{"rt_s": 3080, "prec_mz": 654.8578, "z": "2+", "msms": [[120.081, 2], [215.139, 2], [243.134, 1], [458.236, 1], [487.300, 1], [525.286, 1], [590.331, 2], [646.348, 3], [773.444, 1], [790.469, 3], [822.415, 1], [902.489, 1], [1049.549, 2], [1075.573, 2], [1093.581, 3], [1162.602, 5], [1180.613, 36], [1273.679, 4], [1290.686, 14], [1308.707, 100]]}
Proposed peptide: ELFEFRPRSK [firm, 99%]
Precursor mass error: +1.9 ppm
Share of listed intensity explained: 68%
Bonds covered: 6 of 9
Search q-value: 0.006
From protein: Insulin receptor substrate 2 (IRS2, Q9Y4H2)
Species: Homo sapiens
Measured neutral mass: 1307.701 Da
Order not fixed by the main ion series: F3-E4, F5-R6, P7-R8
Assigned peaks: 120.081 [immonium F] | 215.139 [a(2)] | 243.134 [b(2)] | 487.300 [y(4)] | 590.331 [y(9)^2+] | 646.348 [precursor-NH3^2+] | 773.444 [y(6)-NH3] | 790.469 [y(6)] | 822.415 [b(6)] | 902.489 [y(7)-NH3] | 1049.549 [y(8)-NH3] | 1075.573 [b(8)] | 1162.602 [b(9)] | 1308.707 [precursor]

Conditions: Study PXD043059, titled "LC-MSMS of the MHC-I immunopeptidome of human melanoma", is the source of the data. The sample analysed here came from Homo sapiens. Sample conditions: extract: MHC class I immunoprecipitated peptides. Digestion enzyme: none used. Acquisition was done on orbitrap.